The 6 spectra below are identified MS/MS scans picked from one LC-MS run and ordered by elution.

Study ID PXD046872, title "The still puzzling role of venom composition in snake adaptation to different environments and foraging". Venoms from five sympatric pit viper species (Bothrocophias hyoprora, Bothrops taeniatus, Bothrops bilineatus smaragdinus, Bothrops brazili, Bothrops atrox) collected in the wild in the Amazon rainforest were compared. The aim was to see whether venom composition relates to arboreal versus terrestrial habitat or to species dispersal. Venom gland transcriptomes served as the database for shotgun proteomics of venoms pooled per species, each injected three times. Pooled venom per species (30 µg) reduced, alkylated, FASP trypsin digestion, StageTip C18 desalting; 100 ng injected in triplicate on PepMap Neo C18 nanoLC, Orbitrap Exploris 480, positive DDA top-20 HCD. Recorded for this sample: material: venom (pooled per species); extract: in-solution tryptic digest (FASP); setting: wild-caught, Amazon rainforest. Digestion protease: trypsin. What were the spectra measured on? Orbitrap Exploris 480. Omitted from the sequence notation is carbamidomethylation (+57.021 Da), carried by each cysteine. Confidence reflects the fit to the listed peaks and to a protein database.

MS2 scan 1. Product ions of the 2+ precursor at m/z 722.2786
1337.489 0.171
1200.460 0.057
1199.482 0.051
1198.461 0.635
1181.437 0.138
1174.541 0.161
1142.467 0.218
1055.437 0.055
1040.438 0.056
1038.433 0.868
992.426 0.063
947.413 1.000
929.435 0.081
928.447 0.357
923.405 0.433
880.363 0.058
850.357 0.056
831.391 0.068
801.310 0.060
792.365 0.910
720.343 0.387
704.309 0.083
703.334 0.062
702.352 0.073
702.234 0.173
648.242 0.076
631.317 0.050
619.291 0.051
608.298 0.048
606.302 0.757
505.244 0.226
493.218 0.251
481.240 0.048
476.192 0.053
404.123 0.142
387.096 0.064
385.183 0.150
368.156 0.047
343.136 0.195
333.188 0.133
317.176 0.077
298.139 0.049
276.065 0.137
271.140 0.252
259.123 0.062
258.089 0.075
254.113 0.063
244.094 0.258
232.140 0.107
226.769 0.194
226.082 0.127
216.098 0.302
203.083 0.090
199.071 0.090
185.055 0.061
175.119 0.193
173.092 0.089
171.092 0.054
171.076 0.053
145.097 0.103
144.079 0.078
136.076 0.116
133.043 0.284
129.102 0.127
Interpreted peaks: {"y1+ +R": 175.119, "y2+ +G": 232.140, "y3+ +T": 333.188, "y4+ +C": 493.218, "y5+ +L": 606.302, "y7+ +AD": 792.365, "y8+ +M": 923.405, "y9+ +D": 1038.433, "y10+ +C": 1198.461, "y4-NH3+": 476.192, "y6-NH3+": 704.309, "y10-NH3+": 1181.437, "b3-H2O+": 387.096, "immonium C(cam)": 133.043}
Peptide call: DECDMADLCTGR via the M+1 peak (90%)
Intensity explained: 42%

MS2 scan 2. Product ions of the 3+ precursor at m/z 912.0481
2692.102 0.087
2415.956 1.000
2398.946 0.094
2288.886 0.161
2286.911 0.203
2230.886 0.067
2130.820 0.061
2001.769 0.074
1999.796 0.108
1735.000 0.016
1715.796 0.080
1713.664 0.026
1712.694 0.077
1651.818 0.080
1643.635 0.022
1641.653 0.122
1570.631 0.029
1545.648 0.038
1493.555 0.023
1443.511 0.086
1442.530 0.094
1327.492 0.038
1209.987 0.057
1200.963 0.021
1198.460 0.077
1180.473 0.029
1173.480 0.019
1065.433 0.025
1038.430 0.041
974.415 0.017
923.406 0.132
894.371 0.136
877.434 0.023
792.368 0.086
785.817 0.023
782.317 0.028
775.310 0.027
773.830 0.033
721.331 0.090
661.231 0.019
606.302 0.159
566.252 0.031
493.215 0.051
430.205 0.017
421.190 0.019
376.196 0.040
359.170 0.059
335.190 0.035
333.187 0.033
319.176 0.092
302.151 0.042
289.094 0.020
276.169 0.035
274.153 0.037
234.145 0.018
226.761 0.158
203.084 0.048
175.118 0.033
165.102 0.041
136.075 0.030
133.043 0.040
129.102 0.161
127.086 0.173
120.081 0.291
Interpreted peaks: {"y1+ +R": 175.118, "y3+ +TG": 333.187, "y4+ +C": 493.215, "y5+ +L": 606.302, "y6+ +D": 721.331, "y7+ +A": 792.368, "y8+ +M": 923.406, "y9+ +D": 1038.430, "y10+ +C": 1198.460, "y11+ +E": 1327.492, "y12+ +D": 1442.530, "y13+ +K": 1570.631, "y13++": 785.817, "y14+ +A": 1641.653, "y15+ +A": 1712.694, "y18++ +ECQ": 1065.433, "y19+ +T": 2230.886, "y22+ +GAG": 2415.956, "b2+ +(carb)-FK": 319.176, "b3+ +G": 376.196, "b8+": 894.371, "y22-NH3+": 2398.946, "b2-NH3+": 302.151, "b3-NH3+": 359.170, "b4-NH3+": 430.205, "internal MA": 203.084, "internal CQ": 289.094, "immonium F": 120.081, "immonium C(cam)": 133.043}
Peptide call: (carb)-FKGAGTECQAAKDECDMADLCTGR (85%); alternatively anything else (15%)
Intensity explained: 60%

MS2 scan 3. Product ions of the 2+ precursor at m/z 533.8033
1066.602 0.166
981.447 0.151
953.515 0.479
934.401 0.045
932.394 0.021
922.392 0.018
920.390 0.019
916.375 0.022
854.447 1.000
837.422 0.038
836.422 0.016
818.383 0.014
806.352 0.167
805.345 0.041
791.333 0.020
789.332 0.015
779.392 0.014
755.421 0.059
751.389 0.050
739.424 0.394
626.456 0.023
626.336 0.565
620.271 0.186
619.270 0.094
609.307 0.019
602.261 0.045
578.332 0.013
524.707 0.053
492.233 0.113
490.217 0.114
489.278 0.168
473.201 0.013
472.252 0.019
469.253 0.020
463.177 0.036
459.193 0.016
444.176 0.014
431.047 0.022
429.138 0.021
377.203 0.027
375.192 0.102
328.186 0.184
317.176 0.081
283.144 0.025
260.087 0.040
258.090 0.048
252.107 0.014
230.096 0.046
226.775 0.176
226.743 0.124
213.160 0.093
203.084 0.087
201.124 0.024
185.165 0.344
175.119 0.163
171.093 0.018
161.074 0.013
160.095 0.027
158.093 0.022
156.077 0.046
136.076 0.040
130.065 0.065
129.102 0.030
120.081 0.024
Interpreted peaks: {"y1+ +R": 175.119, "y4+ +NSL": 489.278, "y5+ +H": 626.336, "y6+ +L": 739.424, "y7+ +D": 854.447, "y8+ +V": 953.515, "b2+ +IV": 213.160, "b3+ +D": 328.186, "b5+ +LH": 578.332, "y1-NH3+": 158.093, "y4-NH3+": 472.252, "y5-NH3+": 609.307, "y7-NH3+": 837.422, "a2+": 185.165, "precursor+": 1066.602, "internal SL": 201.124, "internal HN": 252.107}
Peptide call: IVDLHNSLR (99%)
Intensity explained: 60%

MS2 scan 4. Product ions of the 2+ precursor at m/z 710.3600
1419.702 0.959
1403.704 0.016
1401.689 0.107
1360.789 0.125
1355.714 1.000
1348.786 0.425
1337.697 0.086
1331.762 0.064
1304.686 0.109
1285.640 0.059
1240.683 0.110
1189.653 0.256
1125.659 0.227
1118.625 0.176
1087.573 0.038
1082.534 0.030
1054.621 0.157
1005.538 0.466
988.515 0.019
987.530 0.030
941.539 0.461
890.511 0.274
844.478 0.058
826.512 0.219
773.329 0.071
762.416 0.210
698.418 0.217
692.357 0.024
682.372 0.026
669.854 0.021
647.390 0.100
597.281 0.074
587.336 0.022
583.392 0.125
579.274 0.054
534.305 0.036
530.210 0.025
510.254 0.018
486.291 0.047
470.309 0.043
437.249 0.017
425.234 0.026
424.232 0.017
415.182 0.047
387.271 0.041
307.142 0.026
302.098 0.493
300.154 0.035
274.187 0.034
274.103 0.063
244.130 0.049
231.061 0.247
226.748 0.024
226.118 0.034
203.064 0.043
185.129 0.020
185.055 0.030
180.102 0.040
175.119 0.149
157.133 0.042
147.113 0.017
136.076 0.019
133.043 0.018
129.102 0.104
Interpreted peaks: {"y1+ +R": 175.119, "y2+ +V": 274.187, "y3+ +L": 387.271, "y4+ +M(ox)": 534.305, "y5+ +L": 647.390, "y6+ +D": 762.416, "y7+ +K": 890.511, "y8+ +D": 1005.538, "y9+ +L": 1118.625, "y10+ +A": 1189.653, "y11+ +D": 1304.686, "b2+ +DD": 231.061, "b3+ +A": 302.098, "b4+ +L": 415.182, "b5+ +D": 530.210, "b7+ +KD": 773.329, "y4-CH4SO+": 470.309, "y5-CH4SO+": 583.392, "y6-CH4SO+": 698.418, "y7-CH4SO+": 826.512, "y7-NH3++": 437.249, "y8-CH4SO+": 941.539, "y8-H2O+": 987.530, "y8-NH3+": 988.515, "y9-CH4SO+": 1054.621, "y10-CH4SO+": 1125.659, "y11-CH4SO+": 1240.683, "b10-CH4SO+": 1082.534, "a2+": 203.064, "a3+": 274.103, "internal DAL": 300.154}
Peptide call: DDALDKDLM(ox)LVR (99%)
Intensity explained: 55%

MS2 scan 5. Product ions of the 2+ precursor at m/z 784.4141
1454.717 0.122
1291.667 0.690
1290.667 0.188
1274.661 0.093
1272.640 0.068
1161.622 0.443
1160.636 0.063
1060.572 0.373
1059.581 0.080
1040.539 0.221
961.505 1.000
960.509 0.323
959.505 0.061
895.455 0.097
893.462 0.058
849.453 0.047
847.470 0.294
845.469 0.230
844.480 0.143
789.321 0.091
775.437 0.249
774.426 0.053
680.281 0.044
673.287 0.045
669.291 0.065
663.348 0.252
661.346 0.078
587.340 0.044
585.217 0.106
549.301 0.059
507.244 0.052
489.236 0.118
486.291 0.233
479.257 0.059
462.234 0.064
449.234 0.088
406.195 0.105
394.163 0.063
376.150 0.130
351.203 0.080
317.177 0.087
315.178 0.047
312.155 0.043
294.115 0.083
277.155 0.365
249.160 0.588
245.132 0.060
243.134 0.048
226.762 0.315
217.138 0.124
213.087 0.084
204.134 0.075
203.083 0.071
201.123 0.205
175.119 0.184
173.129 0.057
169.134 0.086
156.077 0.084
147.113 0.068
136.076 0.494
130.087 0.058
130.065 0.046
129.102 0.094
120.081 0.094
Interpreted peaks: {"y1+ +R": 175.119, "y5+": 661.346, "y6+ +L": 774.426, "y7+ +A": 845.469, "y8+ +N": 959.505, "b2+ +IY": 277.155, "b3+ +E": 406.195, "b4+ +T": 507.244, "b4-H2O+": 489.236, "a2+": 249.160, "internal YET-H2O": 376.150, "internal YET": 394.163, "immonium Y": 136.076, "y8+ 13C": 960.509, "y8+ 13C2": 961.505}
Peptide call: IYETVNALNVICR via the M+3 peak (98%)
Intensity explained: 38%

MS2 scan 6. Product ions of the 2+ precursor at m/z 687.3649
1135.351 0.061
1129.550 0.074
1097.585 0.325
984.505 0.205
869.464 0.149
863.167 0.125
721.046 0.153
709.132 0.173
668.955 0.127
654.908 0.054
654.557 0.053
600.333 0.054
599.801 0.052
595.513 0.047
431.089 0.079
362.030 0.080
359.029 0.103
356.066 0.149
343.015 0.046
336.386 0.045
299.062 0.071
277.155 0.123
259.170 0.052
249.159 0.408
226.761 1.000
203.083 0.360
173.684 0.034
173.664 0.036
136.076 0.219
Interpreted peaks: {"y7+": 869.464, "y8+ +D": 984.505, "y9+ +I": 1097.585, "b2+ +YL": 277.155, "b9+": 1129.550, "a2+": 249.159, "immonium Y": 136.076}
Peptide call: YLIDNRPPCIL (90%)
Intensity explained: 34%